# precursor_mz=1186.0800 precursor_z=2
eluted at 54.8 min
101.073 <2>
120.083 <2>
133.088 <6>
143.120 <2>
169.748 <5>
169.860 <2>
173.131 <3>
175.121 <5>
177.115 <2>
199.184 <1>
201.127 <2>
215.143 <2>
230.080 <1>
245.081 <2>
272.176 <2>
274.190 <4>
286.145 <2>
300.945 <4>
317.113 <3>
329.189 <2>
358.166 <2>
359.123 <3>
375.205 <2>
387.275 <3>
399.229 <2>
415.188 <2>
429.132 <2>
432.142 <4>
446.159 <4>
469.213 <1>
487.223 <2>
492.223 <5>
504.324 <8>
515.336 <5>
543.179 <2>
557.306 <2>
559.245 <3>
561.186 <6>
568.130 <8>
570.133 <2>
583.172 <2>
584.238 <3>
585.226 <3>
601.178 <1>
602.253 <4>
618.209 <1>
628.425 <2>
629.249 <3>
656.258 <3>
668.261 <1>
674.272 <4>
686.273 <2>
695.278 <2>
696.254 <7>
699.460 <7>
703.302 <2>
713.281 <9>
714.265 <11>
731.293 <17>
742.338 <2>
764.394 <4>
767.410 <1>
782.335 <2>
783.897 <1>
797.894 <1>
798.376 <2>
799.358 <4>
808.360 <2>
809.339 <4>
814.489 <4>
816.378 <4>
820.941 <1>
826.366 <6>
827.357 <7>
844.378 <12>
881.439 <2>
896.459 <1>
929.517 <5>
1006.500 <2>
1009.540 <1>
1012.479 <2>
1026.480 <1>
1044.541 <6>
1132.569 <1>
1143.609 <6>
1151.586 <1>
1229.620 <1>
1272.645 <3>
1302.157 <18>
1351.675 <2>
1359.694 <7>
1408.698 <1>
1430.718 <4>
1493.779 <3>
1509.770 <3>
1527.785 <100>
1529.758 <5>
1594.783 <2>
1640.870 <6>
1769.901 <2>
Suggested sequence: GIDSNDEIPASEVDDDALQIVR (99%)
Theoretical neutral mass: 2370.1187 Da; Explained intensity: 64%; Cleavages seen: 18 of 21; Stretches of unproven order: G1-D3, S4-N5
Fragment ions: imm. Q at 101.073, a2 at 143.120, y1 at 175.121, ND internal at 230.080, DE internal at 245.081, y2 at 274.190, b3 at 286.145, DSN internal at 317.113, DEI internal at 358.166, NDE internal at 359.123, y3 at 387.275, DDAL internal at 415.188, DSND internal at 432.142, SNDE internal at 446.159, b5-H2O at 469.213, b5 at 487.223, y4 at 515.336, b6-H2O at 584.238, b6-NH3 at 585.226, b6 at 602.253, y5 at 628.425, y6 at 699.460, a7 at 703.302, b7-H2O at 713.281, b7-NH3 at 714.265, b7 at 731.293, y14 2+ at 764.394, y7 at 814.489, a8 at 816.378, y15 2+ at 820.941, b8-H2O at 826.366, b8-NH3 at 827.357, b8 at 844.378, y8 at 929.517, b10 at 1012.479, y9 at 1044.541, y10 at 1143.609, y11 at 1272.645, y12 at 1359.694, y13 at 1430.718, y14-H2O at 1509.770, y14 at 1527.785, y15 at 1640.870, y16 at 1769.901

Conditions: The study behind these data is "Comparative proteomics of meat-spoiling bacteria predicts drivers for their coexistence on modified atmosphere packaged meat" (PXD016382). Recorded for this sample: material: bacterial cells; medium: meat simulation medium; time: exponential growth phase. Peptides were produced with trypsin as the protease. Fragment spectra were generated by HCD and measured on Q Exactive HF-X.